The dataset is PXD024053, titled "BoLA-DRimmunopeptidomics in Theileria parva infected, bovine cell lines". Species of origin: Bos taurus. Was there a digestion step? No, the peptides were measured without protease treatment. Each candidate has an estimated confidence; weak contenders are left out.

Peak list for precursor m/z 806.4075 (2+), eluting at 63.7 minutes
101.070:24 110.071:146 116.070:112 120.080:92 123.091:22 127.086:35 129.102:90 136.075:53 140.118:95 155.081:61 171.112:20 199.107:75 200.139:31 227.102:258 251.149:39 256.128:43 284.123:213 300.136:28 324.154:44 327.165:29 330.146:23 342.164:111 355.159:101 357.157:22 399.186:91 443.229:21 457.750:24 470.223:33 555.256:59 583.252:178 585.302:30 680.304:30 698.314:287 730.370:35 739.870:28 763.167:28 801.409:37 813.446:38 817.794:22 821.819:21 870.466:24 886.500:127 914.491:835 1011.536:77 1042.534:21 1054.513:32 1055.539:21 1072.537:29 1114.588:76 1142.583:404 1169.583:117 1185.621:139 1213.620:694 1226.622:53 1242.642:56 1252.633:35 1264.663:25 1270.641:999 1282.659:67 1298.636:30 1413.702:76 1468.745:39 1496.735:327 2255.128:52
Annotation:
116.070,y1
127.086,GP-CO internal
155.081,GP internal
171.112,a2
199.107,b2
227.102,y2-H2O
284.123,GPE internal
300.136,PMA internal
324.154,y3-H2O
330.146,b3
342.164,y3
355.159,AGPE internal
357.157,PMAG internal
399.186,y4
443.229,b4
457.750,b8²⁺
470.223,y5
583.252,y6-H2O
680.304,y7-H2O
698.314,y7
730.370,b6
739.870,b14-H2O²⁺
801.409,b7
886.500,a8
914.491,b8
1011.536,b9
1114.588,a10
1142.583,b10
1169.583,y11
1185.621,a11
1213.620,b11
1242.642,a12
1252.633,b12-H2O
1270.641,b12
1282.659,y12
1413.702,y13
1468.745,a14
1496.735,b14
Ranked matches:
* TPMLMRALPMAGPEP (prob. 99%)
Modifications: none; Formula: C70H118N18O19S3; Monoisotopic mass: 1610.7983 Da; Precursor error: +1.3 ppm; Intensity explained: 84%; Backbone bonds with an ion: 11 of 14; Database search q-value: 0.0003; Measured neutral mass: 1610.800 Da; Order not fixed by the main ion series: T1-P2, M5-R6, P13-E14